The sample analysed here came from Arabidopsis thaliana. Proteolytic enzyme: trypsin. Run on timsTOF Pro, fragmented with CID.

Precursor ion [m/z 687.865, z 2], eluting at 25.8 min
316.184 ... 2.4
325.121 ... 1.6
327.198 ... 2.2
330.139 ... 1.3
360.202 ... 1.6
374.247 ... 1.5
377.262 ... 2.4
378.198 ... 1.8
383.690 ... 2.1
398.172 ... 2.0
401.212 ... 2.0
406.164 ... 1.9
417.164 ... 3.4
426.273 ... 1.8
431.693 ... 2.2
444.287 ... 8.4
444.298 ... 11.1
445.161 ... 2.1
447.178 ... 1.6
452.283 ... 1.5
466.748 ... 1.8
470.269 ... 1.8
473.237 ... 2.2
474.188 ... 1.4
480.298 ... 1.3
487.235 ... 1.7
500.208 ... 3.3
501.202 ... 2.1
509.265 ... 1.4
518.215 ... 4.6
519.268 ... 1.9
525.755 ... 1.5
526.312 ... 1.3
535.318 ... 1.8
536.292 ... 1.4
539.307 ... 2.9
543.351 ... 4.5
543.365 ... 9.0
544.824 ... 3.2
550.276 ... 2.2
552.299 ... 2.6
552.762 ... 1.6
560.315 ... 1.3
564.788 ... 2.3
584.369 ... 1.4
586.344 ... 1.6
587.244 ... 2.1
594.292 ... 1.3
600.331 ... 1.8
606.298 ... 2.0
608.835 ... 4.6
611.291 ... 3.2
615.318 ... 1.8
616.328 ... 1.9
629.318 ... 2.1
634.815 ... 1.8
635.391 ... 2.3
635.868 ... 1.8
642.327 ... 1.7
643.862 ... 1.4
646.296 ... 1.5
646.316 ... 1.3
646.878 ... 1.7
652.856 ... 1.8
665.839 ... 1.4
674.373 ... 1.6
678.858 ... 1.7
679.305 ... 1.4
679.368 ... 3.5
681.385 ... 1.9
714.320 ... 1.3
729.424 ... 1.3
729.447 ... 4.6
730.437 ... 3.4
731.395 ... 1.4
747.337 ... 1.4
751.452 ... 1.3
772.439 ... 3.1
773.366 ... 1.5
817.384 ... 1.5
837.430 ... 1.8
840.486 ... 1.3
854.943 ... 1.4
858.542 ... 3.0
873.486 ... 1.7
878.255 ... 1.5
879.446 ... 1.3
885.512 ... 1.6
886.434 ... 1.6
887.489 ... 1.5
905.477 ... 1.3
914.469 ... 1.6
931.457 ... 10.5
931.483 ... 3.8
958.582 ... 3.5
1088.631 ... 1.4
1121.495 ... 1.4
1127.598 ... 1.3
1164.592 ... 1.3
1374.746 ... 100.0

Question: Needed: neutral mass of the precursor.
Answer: 1373.715 Da, calculated as (m/z − 1.00728) × 2.

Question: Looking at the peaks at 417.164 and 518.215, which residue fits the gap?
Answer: The gap comes to 101.051. The residue that fits is threonine (T), residue mass 101.048.

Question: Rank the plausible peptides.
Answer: {"ASEETKWVPVTK": "almost certain"}

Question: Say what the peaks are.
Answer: 417.164 b4; 426.273 y4-H2O; 444.287 y4; 500.208 b5-H2O; 518.215 b5; 535.318 y9-H2O++; 543.351 y5; 600.331 y10-NH3++; 606.298 b11-NH3++; 608.835 y10++; 646.296 b6; 678.858 precursor-H2O++; 679.368 precursor-NH3++; 729.424 y6; 840.486 y7-NH3; 931.457 b8; 958.582 y8; 1127.598 b10

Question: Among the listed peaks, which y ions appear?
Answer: y4, y5, y6, y8 and y10.